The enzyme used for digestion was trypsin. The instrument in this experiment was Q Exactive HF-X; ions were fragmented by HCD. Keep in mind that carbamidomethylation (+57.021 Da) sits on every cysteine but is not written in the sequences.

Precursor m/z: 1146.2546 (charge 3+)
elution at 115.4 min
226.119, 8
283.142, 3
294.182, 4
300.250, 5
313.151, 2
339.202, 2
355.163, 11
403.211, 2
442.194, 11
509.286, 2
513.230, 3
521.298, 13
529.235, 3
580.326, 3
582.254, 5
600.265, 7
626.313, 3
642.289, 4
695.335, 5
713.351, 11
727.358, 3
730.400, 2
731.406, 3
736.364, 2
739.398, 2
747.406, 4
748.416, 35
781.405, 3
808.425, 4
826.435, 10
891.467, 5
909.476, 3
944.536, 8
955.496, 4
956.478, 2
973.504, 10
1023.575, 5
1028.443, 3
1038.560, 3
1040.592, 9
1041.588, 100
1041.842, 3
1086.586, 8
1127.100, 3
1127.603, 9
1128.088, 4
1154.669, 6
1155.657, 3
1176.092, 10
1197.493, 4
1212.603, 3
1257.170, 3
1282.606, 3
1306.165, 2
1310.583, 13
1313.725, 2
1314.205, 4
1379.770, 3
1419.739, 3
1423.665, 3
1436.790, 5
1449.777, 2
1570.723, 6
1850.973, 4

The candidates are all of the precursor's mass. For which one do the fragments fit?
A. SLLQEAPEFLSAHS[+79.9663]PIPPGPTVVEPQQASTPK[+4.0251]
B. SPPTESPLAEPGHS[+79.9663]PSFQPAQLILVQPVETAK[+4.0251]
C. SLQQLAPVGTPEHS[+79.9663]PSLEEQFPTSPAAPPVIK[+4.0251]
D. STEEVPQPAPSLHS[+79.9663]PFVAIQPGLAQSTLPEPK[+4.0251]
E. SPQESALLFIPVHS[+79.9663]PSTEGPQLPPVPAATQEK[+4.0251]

Select E (SPQESALLFIPVHS[+79.9663]PSTEGPQLPPVPAATQEK[+4.0251]).

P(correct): 90%
Lower-ranked matches: SPQESALLFIPVHSPS[+79.9663]TEGPQLPPVPAATQEK[+4.0251], 5%
Ions assigned under the best match: 509.286 [y4], 580.326 [y5], 748.416 [y7], 944.536 [y9], 1041.588 [y10], 521.298 [y10²⁺], 1154.669 [y11], 1379.770 [y13], 1436.790 [y14], 1850.973 [y18], 1176.092 [y22²⁺], 1306.165 [y24²⁺], 313.151 [b3], 442.194 [b4], 529.235 [b5], 600.265 [b6], 713.351 [b7], 826.435 [b8], 973.504 [b9], 1086.586 [b10], 730.400 [y7-H2O], 1023.575 [y10-H2O], 1127.100 [y22-H3PO4²⁺], 1257.170 [y24-H3PO4²⁺], 1313.725 [y25-H3PO4²⁺], 582.254 [b6-H2O], 695.335 [b7-H2O], 808.425 [b8-H2O], 955.496 [b9-H2O], 956.478 [b9-NH3], 226.119 [internal PQ], 283.142 [internal GPQ], 294.182 [internal PPV], 339.202 [internal PQL], 355.163 [internal PQE], 513.230 [internal PQESA], 626.313 [internal PQESAL]